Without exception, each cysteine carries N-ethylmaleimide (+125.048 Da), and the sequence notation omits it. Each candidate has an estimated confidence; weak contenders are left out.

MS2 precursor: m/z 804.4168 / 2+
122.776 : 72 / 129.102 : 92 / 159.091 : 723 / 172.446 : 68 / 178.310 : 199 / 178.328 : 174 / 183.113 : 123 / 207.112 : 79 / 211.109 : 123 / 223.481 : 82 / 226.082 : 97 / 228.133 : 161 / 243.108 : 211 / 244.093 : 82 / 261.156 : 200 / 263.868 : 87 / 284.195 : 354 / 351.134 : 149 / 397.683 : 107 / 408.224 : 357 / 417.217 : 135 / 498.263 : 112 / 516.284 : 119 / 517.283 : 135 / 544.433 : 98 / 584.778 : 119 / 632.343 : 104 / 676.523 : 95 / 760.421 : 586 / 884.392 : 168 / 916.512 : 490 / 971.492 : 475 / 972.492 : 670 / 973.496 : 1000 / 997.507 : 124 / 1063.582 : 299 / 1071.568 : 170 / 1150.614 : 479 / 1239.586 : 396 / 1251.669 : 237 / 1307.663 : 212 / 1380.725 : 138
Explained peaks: y8 760.421 | y10 +GV 916.512 | y11 +F 1063.582 | y12 +S 1150.614 | y13 +T 1251.669 | b2 +LN 228.133 | y1-H2O 129.102 | b2-NH3 211.109
Leading candidate: LNETSFGVGSEVAGLK (0.90)
Formula: C70H114N18O25 | Precursor error: -0.7 ppm | Bond coverage: 6 of 15 | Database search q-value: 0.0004

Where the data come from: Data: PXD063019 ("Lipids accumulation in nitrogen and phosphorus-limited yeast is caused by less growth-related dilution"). The study's record names Yarrowia lipolytica and Rhodotorula toruloides. Experimental condition: strain: IFO0880; material: cells; method: label-free data-dependent acquisition, Orbitrap Fusion Lumos. Protein cleavage by trypsin. The peptide ions were fragmented by HCD.